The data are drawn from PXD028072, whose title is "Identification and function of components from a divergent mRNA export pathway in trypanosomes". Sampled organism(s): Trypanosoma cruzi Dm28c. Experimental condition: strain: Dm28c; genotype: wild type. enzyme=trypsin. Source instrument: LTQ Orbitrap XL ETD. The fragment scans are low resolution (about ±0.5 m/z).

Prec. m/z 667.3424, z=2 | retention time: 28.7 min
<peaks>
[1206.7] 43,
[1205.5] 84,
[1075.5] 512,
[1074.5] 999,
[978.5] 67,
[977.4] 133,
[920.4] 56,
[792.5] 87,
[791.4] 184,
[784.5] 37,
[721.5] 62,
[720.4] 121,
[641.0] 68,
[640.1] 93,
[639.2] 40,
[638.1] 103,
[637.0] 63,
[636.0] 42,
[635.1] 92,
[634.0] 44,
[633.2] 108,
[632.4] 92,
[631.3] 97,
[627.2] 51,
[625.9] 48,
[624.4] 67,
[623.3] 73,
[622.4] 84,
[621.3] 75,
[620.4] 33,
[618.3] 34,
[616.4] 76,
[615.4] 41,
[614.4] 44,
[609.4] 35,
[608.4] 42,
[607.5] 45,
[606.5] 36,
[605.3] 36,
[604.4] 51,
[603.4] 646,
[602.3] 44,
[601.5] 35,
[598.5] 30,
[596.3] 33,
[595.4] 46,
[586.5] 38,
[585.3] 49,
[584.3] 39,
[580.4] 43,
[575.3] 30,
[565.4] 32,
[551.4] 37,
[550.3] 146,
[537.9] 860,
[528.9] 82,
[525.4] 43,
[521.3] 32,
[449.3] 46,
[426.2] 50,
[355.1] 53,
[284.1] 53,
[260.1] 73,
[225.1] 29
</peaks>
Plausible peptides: {"KMPGEAAVTSAGSK": 0.99}
Mods: none
Precursor mass error: -0.4 ppm
Matched intensity: 66%
Cleavages seen: 8 of 13
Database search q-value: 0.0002
Protein match: Cytoskeleton-associated protein CAP5.5 (TCDM_05540, V5DES7)
Precursor neutral mass: 1332.670 Da
Order taken from the database: A7-V8, S10-K14
Interpreted peaks: y_5 at 449.3; y_6 at 550.3; y_8 at 720.4; y_9 at 791.4; y_10 at 920.4; y_11 at 977.4; y_12 at 1074.5; y_12++ at 537.9; y_13 at 1205.5; y_13++ at 603.4; b_2 at 260.1; b_6 at 614.4; y_7-H2O at 631.3; y_12-H2O++ at 528.9; y_6 M+1 at 551.4; y_8 M+1 at 721.5; y_9 M+1 at 792.5; y_11 M+1 at 978.5; y_12 M+1 at 1075.5; y_13 M+1 at 1206.7